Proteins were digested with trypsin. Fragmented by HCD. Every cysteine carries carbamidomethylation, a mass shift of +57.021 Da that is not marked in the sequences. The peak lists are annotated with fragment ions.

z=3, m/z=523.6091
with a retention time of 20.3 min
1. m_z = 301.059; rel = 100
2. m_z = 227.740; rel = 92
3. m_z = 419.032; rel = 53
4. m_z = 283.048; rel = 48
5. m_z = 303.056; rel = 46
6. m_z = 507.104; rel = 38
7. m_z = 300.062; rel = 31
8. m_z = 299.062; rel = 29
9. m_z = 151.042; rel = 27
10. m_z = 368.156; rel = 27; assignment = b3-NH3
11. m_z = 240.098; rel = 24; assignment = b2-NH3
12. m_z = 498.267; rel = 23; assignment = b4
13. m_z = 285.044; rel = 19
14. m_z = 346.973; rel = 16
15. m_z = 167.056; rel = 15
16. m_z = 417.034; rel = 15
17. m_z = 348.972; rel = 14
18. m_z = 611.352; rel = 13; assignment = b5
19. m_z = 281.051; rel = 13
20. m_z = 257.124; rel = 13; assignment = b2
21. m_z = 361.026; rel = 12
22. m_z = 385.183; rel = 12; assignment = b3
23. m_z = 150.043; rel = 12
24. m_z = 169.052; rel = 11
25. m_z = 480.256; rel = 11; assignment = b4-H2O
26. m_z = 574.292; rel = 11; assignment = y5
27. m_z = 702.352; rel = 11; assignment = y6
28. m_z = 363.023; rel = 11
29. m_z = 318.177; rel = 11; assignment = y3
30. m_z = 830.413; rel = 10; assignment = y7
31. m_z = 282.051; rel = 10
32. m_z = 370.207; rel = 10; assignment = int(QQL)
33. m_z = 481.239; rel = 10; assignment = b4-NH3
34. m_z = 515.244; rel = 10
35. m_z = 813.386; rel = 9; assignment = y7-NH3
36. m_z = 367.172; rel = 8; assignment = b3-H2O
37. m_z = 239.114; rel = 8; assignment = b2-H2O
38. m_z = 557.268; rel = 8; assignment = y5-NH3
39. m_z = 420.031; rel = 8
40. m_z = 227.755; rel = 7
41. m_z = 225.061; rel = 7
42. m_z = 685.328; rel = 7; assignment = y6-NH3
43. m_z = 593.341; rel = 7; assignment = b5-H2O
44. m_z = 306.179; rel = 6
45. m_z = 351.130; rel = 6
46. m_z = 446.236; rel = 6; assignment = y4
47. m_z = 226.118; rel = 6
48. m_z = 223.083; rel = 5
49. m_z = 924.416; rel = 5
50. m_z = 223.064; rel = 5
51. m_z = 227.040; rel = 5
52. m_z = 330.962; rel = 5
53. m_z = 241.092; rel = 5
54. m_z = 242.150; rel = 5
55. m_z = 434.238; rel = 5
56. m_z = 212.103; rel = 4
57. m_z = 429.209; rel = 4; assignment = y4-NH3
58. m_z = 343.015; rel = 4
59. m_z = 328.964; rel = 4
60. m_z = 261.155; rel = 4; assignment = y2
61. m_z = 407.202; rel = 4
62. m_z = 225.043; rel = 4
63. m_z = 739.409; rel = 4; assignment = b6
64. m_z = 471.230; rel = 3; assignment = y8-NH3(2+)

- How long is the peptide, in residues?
  The peptide is 13 residues long.

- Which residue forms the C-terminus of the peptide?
  Residue: lysine (K).

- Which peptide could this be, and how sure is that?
  QQQLLQQQQQGNK (prob. 99%)